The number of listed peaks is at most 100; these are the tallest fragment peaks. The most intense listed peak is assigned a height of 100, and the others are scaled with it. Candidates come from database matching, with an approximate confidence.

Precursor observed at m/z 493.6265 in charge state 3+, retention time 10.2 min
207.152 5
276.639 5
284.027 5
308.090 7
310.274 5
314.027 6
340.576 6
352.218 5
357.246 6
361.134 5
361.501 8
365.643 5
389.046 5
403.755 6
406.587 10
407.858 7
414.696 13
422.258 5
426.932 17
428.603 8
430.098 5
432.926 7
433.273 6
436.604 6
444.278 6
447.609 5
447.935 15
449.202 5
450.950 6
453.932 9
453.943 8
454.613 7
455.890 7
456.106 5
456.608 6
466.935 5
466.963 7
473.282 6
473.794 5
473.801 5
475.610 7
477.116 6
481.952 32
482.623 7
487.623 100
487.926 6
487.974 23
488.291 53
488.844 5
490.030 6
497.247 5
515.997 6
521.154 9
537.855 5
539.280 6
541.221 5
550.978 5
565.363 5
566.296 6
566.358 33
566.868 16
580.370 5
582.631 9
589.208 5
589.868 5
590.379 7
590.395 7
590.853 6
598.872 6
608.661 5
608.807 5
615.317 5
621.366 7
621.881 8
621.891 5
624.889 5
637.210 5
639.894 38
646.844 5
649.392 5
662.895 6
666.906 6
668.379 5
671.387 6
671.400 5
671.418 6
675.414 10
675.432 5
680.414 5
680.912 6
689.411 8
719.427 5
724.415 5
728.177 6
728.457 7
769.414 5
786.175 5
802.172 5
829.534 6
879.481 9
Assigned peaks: prec-H2O+++ at 487.623; y11++ at 639.894; y10++ at 566.358; y11+++ at 426.932; y12++ at 675.414; y5 at 590.395; b11-NH3++ at 621.366; b12++ iso1 at 680.912; y4-H2O at 444.278; y12-NH3++ at 666.906; b12-H2O++ at 671.400; y8++ at 473.801; b12++ at 680.414; y6 at 719.427; b6-NH3 at 615.317; y9++ at 537.855
Ranking:
#1 EAFGKVKEKLKTT (99%)
Modifications: none
Molecular formula: C67H115N17O20
Theoretical neutral mass: 1477.8504 Da
Precursor error: +4.9 ppm
Matched intensity: 30%
Cleavages seen: 8 of 12
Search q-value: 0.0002
Species: Mus musculus
Precursor neutral mass: 1477.858 Da
Residues the ladder does not order: V6-K7, K9-T12

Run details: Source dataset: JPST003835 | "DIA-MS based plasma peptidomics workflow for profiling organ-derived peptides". Material from Mus musculus was analysed. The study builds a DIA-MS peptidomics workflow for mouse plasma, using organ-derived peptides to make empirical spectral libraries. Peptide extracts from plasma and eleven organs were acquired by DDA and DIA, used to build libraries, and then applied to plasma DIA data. Sample conditions: material: liver; extract: endogenous peptide extract. There was no protease digestion in this experiment. Data acquired on timsTOF HT.